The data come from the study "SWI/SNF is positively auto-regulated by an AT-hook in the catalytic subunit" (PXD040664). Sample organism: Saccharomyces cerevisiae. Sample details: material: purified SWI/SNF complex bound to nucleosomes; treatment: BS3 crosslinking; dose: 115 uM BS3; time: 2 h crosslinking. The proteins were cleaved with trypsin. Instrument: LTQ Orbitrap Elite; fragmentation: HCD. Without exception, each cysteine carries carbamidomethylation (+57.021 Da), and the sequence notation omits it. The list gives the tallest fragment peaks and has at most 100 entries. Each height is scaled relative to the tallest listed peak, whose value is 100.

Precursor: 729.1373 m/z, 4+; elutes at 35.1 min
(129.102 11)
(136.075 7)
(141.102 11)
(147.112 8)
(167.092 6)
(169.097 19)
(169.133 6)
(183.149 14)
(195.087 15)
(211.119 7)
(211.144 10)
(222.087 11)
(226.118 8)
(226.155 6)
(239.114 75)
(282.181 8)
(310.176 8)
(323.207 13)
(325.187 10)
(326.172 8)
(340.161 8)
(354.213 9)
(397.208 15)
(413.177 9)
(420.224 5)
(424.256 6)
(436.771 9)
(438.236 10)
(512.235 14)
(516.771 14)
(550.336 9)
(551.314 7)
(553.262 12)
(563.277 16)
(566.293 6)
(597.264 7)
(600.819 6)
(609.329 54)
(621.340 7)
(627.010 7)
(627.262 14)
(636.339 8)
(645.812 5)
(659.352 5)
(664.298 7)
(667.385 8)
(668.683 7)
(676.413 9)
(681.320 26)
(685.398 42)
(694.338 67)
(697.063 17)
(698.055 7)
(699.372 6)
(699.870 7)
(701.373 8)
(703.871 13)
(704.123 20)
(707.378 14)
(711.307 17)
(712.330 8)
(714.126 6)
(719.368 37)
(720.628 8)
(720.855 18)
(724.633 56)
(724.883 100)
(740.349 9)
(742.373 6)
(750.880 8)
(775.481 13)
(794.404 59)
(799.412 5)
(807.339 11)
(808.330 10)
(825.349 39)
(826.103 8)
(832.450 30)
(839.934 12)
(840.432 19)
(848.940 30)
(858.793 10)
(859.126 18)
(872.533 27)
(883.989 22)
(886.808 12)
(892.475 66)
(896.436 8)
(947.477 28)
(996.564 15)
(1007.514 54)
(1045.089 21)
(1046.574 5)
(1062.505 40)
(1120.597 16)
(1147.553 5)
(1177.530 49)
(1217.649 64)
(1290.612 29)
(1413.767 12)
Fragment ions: 147.112 -> y1 +K, 310.176 -> y2 +Y, 438.236 -> y3 +Q, 553.262 -> y4 +D, 681.320 -> y5 +Q, 794.404 -> y6 +L, 1007.514 -> y8 +NV, 1120.597 -> y9 +L, 1217.649 -> y10 +P, 609.329 -> y10^2, 1413.767 -> y12 +PV, 883.989 -> y15^2 +PQK, 996.564 -> y17^2 +PK, 1045.089 -> y18^2 +P, 697.063 -> y18^3, 858.793 -> y22^3, 892.475 -> y23^3 +T, 703.871 -> y24^4 +H, 239.114 -> b2 +TH, 340.161 -> b3 +T, 597.264 -> b5 +EQ, 711.307 -> b6 +N, 825.349 -> b7 +N, 413.177 -> b7^2, 1147.553 -> b10 +PPK, 750.880 -> b13^2 +PQK, 799.412 -> b14^2 +P, 848.940 -> b15^2 +V, 566.293 -> b15^3, 636.339 -> b17^3 +PL, 826.103 -> b22^3, 129.102 -> y1-18, 420.224 -> y3-18, 664.298 -> y5-17, 600.819 -> y10-17^2, 807.339 -> b7-18, 742.373 -> b13-17^2, 839.934 -> b15-18^2, 840.432 -> b15-17^2, 211.119 -> a2, 724.633 -> p-18^4, 724.883 -> p-17^4, 183.149 -> PL-28 internal, 211.144 -> PL internal, 226.118 -> PQ internal, 226.155 -> PK internal, 323.207 -> PPK internal, 325.187 -> PLN internal, 354.213 -> KPQ internal, 424.256 -> VPLN internal, 550.336 -> PQKPV internal, 676.413 -> PPKPQK internal, 136.075 -> immonium Y, 704.123 -> y24^4 M+1, 859.126 -> y22^3 M+1
Sequence: THTEQNNPPKPQKPVPLNVLQDQYK
Reliability: 99%
Molecular formula: C129H205N37O40
Monoisotopic mass: 2912.5145 Da
Explained intensity: 61%
Bonds covered: 19 of 24
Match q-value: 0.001
Source protein: Transcription regulatory protein SNF2 (SNF2, P22082)
Protein's organism: Saccharomyces cerevisiae
Residues whose order the peaks leave open: E4-Q5, P9-K10, P11-K13, N18-V19